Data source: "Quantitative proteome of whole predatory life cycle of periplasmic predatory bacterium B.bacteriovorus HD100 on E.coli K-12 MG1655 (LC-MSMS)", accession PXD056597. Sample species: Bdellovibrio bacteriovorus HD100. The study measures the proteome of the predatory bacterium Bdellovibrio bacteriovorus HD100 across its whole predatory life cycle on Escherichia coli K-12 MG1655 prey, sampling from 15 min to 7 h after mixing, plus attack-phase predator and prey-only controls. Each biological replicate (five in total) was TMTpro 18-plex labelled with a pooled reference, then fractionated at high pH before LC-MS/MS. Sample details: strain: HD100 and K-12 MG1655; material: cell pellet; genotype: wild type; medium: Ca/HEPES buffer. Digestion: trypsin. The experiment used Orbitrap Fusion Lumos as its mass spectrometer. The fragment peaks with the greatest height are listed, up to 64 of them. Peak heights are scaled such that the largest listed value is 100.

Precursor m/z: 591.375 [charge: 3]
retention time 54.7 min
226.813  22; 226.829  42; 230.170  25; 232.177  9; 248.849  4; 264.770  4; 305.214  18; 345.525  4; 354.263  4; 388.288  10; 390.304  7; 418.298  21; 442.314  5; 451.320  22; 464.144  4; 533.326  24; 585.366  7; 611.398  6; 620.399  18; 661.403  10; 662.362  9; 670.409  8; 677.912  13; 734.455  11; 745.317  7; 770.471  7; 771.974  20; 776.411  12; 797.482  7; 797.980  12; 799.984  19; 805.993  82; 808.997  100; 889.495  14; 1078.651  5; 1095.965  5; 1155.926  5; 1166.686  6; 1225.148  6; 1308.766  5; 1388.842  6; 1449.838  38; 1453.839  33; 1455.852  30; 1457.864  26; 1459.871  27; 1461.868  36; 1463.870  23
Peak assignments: 451.32 y1 +K[TMTpro] | 442.31 y2(2+) +K[TMTpro] | 620.40 y5(2+) +ENL | 677.91 y6(2+) +D | 418.30 b1 +[TMTpro]-L | 533.33 b2 +D | 662.36 b3 +E | 776.41 b4 +N | 889.50 b5 +L | 661.40 b6(2+) +K[TMTpro] | 611.40 y5-H2O(2+) | 390.30 a1 | 585.37 prec-H2O(3+) | 305.21 tag ion
Candidates, best first:
* [TMTpro]-LDENLK[TMTpro]K[TMTpro], 98%
Modified residues: a TMTpro tag on the N-terminus, a TMTpro tag on K6 and a TMTpro tag on K7 | Elemental formula: C61[13C]21H141N13[15N]6O22 | Theoretical neutral mass: 1771.1025 Da | Matched intensity: 22% | Bond coverage: 6 of 6 | Organism: Bdellovibrio bacteriovorus | Residues whose order the peaks leave open: none